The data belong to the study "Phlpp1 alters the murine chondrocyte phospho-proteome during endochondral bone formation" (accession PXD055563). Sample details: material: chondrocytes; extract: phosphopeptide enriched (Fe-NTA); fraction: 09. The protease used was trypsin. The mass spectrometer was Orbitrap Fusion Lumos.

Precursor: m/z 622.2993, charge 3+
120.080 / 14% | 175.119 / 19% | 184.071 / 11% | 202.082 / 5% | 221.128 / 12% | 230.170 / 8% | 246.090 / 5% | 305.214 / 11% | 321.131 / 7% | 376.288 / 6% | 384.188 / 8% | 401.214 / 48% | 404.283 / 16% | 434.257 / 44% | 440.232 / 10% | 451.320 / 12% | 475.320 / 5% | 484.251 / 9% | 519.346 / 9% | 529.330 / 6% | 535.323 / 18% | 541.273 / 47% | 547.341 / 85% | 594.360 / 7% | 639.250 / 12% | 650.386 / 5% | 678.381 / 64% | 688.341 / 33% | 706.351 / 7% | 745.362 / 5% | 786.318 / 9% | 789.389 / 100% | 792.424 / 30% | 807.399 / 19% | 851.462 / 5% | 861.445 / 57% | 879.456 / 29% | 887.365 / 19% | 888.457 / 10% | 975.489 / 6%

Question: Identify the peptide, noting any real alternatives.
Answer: [TMTpro]-EIMNSVTFGT[Phospho]PER
P(correct): 99%

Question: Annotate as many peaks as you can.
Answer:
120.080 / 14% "F immonium" | 175.119 / 19% "y1" | 184.071 / 11% "internal NS-H2O" | 202.082 / 5% "internal NS" | 221.128 / 12% "?" | 230.170 / 8% "?" | 246.090 / 5% "internal MN" | 305.214 / 11% "whole tag" | 321.131 / 7% "?" | 376.288 / 6% "?" | 384.188 / 8% "y3-NH3" | 401.214 / 48% "y3" | 404.283 / 16% "?" | 434.257 / 44% "b1" | 440.232 / 10% "?" | 451.320 / 12% "?" | 475.320 / 5% "?" | 484.251 / 9% "y4-H3PO4" | 519.346 / 9% "a2" | 529.330 / 6% "b2-H2O" | 535.323 / 18% "?" | 541.273 / 47% "y5-H3PO4" | 547.341 / 85% "b2" | 594.360 / 7% "?" | 639.250 / 12% "y5" | 650.386 / 5% "a3" | 678.381 / 64% "b3" | 688.341 / 33% "y6-H3PO4" | 706.351 / 7% "?" | 745.362 / 5% "?" | 786.318 / 9% "y6" | 789.389 / 100% "y7-H3PO4" | 792.424 / 30% "b4" | 807.399 / 19% "?" | 851.462 / 5% "a5" | 861.445 / 57% "b5-H2O" | 879.456 / 29% "b5" | 887.365 / 19% "y7" | 888.457 / 10% "y8-H3PO4" | 975.489 / 6% "y9-H3PO4"

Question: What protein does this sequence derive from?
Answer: Transcription factor SOX-6 (Sox6, P40645), residues 110 to 122.

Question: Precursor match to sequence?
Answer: Using the theoretical m/z of 622.2994, one obtains an error of -0.1 ppm.

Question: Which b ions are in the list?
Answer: b1, b2, b3, b4 and b5.